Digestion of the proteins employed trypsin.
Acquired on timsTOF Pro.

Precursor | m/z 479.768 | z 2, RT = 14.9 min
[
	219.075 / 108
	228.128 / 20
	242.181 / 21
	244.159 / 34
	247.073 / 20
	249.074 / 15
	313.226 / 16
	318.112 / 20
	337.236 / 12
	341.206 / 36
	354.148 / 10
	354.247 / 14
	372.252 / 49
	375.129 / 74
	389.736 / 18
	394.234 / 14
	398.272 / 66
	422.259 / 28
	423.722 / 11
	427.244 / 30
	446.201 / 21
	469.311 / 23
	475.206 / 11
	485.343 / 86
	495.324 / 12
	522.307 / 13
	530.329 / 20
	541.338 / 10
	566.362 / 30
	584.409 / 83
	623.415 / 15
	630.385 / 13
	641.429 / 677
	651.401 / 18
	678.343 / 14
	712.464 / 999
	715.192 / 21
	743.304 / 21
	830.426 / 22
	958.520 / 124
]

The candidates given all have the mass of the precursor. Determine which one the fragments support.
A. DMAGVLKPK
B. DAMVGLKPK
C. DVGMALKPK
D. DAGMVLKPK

A fits best.

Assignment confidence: very strong
What each peak is: 219.075 (a2), 247.073 (b2), 318.112 (b3), 354.247 (y3-H2O), 372.252 (y3), 375.129 (b4), 398.272 (int GVLK), 422.259 (y8²⁺), 485.343 (y4), 584.409 (y5), 641.429 (y6), 712.464 (y7)